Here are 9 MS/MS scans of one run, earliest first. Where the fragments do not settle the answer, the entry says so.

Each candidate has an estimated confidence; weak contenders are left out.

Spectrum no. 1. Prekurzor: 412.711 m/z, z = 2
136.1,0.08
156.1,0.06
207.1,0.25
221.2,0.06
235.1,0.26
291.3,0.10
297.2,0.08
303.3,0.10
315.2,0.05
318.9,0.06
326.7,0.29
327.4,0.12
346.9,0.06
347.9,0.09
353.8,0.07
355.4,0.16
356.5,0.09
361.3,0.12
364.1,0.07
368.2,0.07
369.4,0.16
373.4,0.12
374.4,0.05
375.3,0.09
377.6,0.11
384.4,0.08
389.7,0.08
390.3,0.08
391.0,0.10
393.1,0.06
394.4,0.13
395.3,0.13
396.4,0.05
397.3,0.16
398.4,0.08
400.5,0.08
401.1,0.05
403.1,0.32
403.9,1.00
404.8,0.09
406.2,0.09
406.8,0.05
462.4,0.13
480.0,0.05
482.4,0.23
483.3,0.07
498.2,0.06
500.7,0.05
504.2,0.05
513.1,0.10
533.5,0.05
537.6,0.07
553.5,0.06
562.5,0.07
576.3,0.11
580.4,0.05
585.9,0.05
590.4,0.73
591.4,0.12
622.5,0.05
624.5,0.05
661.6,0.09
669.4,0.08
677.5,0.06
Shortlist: no confident match
Neutral mass: 823.407 Da

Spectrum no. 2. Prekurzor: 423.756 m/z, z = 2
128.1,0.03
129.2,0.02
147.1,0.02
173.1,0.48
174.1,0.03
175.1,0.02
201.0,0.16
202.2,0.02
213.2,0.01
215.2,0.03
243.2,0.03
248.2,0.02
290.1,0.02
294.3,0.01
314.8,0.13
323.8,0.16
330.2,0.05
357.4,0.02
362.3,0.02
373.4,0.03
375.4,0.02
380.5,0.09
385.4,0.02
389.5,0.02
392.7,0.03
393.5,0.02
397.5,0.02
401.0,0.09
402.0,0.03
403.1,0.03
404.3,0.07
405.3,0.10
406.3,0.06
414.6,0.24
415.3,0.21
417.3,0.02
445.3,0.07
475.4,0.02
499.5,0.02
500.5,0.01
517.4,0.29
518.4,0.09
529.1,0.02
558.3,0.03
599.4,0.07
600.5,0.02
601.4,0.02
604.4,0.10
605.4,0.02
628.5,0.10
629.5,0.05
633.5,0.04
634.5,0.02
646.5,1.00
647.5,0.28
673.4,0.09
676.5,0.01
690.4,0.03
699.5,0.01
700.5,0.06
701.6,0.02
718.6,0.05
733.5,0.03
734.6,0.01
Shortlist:
  SIELRTK, probability 0.95
Neutral mass: 845.497 Da
Matched peaks: [(147.1, "y1"), (173.1, "a2"), (201.0, "b2"), (314.8, "y5-H2O++"), (323.8, "y5++"), (330.2, "b3"), (380.5, "y6++"), (404.3, "y3"), (414.6, "precursor-H2O++"), (517.4, "y4"), (518.4, "y4 13C"), (599.4, "b5"), (600.5, "b5 13C"), (628.5, "y5-H2O"), (629.5, "y5-H2O 13C"), (646.5, "y5"), (647.5, "y5 13C"), (700.5, "b6"), (701.6, "b6 13C")]

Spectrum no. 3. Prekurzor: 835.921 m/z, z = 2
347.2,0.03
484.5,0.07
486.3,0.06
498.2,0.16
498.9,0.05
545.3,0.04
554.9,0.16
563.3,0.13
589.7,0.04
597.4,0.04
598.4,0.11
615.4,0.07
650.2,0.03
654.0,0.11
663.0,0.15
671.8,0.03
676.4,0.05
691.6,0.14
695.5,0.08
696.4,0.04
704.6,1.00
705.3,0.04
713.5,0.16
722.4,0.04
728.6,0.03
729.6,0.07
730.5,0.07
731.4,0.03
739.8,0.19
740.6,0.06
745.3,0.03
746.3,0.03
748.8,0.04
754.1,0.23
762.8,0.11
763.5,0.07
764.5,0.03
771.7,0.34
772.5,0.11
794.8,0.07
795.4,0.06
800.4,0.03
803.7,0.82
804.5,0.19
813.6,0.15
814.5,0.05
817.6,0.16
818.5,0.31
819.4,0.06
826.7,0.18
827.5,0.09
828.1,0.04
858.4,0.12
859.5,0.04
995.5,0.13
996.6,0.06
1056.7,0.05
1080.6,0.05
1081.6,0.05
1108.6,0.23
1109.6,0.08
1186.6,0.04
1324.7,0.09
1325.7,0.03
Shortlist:
  RTVEENEHISETVK, probability 0.99
Neutral mass: 1669.827 Da
Matched peaks: [(347.2, "y3"), (486.3, "b4"), (545.3, "y5-H2O"), (554.9, "b9++"), (563.3, "y5"), (597.4, "b5-H2O"), (598.4, "b5-NH3 or b10++"), (615.4, "b5"), (663.0, "b11++"), (676.4, "y6"), (704.6, "b12-H2O++"), (713.5, "b12++"), (795.4, "y7-H2O"), (813.6, "y7"), (814.5, "y7 13C"), (826.7, "precursor-H2O++"), (858.4, "b7"), (859.5, "b7 13C"), (995.5, "b8"), (996.6, "b8 13C"), (1056.7, "y9"), (1080.6, "a9"), (1108.6, "b9"), (1109.6, "b9 13C"), (1324.7, "b11"), (1325.7, "b11 13C")]

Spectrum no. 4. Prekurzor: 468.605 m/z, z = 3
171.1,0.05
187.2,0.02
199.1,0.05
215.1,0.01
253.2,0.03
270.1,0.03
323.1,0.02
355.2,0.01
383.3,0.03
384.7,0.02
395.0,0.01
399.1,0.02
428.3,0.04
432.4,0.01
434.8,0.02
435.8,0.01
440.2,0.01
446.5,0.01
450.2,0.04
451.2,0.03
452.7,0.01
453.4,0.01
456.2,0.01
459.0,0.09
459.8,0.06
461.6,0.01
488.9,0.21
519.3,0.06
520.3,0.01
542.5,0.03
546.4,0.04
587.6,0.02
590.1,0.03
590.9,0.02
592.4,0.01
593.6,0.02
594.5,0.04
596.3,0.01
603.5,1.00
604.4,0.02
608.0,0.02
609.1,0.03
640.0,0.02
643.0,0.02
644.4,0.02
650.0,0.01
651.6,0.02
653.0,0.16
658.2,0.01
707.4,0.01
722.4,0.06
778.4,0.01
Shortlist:
  VVNDIRVQYLGK, probability 0.95
Neutral mass: 1402.793 Da
Matched peaks: [(171.1, "a2"), (199.1, "b2"), (428.3, "b4"), (488.9, "y8++"), (546.4, "y9++"), (603.5, "y10++"), (653.0, "y11++")]

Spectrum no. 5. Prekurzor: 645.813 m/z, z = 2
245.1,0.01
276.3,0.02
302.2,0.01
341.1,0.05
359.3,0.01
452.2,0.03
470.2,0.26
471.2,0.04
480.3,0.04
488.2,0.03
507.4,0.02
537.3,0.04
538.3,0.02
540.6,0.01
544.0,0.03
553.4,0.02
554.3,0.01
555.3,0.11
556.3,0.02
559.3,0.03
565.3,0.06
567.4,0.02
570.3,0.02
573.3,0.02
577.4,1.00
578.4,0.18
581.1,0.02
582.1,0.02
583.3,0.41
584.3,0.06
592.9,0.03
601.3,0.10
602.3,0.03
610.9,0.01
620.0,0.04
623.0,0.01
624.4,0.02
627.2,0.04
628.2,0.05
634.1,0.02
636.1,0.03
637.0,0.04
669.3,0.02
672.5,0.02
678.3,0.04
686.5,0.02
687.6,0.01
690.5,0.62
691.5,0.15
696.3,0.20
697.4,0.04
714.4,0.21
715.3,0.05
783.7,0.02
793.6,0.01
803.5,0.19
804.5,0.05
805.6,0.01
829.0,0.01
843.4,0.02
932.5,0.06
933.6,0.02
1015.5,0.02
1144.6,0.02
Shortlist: no confident match
Neutral mass: 1289.611 Da

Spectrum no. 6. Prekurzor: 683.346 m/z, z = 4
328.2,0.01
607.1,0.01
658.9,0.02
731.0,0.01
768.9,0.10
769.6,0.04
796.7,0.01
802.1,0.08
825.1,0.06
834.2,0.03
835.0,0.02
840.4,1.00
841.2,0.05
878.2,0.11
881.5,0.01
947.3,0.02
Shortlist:
  VLDVNENEERISLSMRELEETPK, probability 0.80
Neutral mass: 2729.355 Da
Matched peaks: [(768.9, "y19+++"), (802.1, "y20+++"), (834.2, "y21-H2O+++"), (840.4, "y21+++"), (878.2, "y22+++")]

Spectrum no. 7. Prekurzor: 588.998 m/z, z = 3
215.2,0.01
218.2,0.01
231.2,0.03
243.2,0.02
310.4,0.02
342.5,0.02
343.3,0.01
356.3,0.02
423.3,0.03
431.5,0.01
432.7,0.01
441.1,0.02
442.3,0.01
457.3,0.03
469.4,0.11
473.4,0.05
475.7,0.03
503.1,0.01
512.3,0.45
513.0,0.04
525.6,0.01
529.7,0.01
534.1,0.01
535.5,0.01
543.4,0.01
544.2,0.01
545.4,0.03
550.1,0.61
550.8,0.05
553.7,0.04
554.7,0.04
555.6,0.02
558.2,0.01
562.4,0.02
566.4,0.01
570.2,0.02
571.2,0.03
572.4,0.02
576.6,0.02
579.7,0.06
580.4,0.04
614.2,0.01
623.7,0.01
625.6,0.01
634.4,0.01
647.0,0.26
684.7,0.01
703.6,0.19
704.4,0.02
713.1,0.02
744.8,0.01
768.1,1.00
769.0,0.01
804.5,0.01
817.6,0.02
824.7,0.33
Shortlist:
  LGPRRGDGAPMAIIELV, probability 0.70
Neutral mass: 1763.972 Da
Matched peaks: [(231.2, "y2"), (469.4, "b14+++"), (473.4, "y4"), (512.3, "b15+++"), (550.1, "b16+++"), (562.4, "b5-H2O"), (580.4, "b5"), (647.0, "b13++"), (703.6, "b14++"), (768.1, "b15++"), (824.7, "b16++")]

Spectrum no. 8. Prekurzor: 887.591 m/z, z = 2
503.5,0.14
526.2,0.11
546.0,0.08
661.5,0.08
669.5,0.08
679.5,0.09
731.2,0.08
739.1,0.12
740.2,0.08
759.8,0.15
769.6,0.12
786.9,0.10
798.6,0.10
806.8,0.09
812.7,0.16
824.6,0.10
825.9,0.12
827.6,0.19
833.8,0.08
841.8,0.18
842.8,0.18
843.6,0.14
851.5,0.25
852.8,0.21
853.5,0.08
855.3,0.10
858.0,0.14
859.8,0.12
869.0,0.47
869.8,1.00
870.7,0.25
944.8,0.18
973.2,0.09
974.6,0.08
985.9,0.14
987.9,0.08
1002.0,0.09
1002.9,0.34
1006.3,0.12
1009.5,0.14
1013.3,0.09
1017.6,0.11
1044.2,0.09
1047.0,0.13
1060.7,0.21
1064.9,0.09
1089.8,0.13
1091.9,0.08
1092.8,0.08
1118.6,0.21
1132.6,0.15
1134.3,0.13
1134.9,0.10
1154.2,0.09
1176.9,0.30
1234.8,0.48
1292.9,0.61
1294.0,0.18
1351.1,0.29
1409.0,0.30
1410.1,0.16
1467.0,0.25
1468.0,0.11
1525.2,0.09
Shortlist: no confident match
Neutral mass: 1773.167 Da

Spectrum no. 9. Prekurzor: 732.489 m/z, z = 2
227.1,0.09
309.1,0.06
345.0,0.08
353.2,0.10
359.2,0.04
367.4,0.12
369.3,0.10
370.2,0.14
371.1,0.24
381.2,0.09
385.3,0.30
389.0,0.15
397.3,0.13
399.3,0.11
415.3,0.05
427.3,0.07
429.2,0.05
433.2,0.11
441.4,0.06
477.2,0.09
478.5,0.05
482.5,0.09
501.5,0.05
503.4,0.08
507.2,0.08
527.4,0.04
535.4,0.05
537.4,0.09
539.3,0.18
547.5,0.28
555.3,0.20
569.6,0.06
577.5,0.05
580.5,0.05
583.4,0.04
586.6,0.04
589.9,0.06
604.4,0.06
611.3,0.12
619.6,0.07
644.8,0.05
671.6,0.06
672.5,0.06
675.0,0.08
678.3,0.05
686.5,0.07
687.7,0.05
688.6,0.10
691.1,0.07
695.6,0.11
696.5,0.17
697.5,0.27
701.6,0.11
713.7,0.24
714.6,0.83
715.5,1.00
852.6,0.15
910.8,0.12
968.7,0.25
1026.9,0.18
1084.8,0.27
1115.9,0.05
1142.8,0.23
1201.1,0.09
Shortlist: unknown
Neutral mass: 1462.963 Da

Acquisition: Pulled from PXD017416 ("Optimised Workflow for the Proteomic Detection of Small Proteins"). The sample was prepared from Bacillus subtilis subsp. subtilis str. 168. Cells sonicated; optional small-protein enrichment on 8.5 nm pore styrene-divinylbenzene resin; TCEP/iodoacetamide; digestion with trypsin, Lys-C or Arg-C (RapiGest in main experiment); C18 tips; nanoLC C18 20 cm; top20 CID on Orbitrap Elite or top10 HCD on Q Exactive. Experimental condition: strain: 168 trp+; material: cells (intracellular proteins); extract: Lys-C digest; method: LTQ Orbitrap Elite, CID. Protein cleavage by trypsin. Fragmentation was done with CID. Low-resolution MS/MS; allow 0.5 m/z on fragment masses.